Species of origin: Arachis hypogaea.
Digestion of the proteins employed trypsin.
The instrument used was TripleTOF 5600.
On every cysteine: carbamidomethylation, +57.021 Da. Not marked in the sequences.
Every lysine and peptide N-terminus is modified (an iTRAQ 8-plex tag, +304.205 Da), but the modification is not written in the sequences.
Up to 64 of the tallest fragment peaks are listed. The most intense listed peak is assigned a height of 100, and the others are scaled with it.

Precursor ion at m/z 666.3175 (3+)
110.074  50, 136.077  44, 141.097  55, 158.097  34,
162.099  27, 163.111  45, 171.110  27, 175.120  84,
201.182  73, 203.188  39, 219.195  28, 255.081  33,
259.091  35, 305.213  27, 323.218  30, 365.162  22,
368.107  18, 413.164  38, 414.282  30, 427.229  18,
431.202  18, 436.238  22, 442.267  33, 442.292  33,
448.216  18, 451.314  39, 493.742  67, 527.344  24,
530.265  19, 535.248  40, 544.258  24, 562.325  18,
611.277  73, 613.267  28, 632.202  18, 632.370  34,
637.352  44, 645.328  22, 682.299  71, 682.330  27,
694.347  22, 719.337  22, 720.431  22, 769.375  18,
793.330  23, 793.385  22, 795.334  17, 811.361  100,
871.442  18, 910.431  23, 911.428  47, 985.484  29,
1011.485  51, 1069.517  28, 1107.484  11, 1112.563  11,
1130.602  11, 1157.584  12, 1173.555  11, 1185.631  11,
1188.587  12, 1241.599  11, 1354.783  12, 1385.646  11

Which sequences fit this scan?
1. HLGGSDDTVEAYESGR (99%)

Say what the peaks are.
y(7) 811.36
y(1) 175.12
y(5) 611.28
b(7)^2 493.74
y(9) 1011.49
immonium H 110.07
immonium Y 136.08
b(1) 442.27
a(1) 414.28
b(8)-H2O 1069.52
whole tag 305.21
y(8) 910.43
b(6)^2 436.24
b(6)-H2O^2 427.23
y(4) 448.22
b(6) 871.44

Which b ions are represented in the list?
b1, b6 and b7.

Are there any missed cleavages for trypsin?
None present.

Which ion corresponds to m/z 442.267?
The identity of the m/z 442.267 peak is b(1): the first residue (H), charge 1+.